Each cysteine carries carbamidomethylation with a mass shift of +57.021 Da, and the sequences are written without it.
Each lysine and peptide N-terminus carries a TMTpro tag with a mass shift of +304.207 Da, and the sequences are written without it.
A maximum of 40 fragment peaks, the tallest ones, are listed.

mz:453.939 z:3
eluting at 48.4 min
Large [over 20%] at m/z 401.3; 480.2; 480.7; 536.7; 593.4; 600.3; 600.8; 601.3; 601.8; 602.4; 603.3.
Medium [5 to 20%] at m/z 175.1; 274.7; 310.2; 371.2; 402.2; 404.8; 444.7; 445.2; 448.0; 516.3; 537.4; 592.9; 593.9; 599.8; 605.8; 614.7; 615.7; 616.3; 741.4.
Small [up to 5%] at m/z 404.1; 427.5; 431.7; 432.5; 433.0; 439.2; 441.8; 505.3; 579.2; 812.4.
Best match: SRAPQDILR (confidence 99%)
Mods: only the fixed ones
Chemical formula: C52[13C]7H103N17[15N]2O17
Calculated mass: 1358.7955 Da
Bond coverage: 6 of 8
Organism: Streptomyces formicae
Fragment annotation: 175.1 -> y1, 401.3 -> y3, 516.3 -> y4, 741.4 -> y6, 371.2 -> y6²⁺, 812.4 -> y7, 274.7 -> b2²⁺, 310.2 -> b3²⁺, 480.2 -> b6²⁺, 536.7 -> b7²⁺, 593.4 -> b8²⁺, 448.0 -> prec-H2O³⁺, 402.2 -> y3 13C

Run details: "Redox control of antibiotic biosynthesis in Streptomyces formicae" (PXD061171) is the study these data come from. organism=Streptomyces formicae. Sample conditions: material: whole-cell biomass; medium: SFM agar; time: 5 days growth. Peptides were generated by digestion with trypsin. Which instrument and fragmentation? Orbitrap Eclipse and CID. Low-resolution MS/MS; allow 0.5 m/z on fragment masses.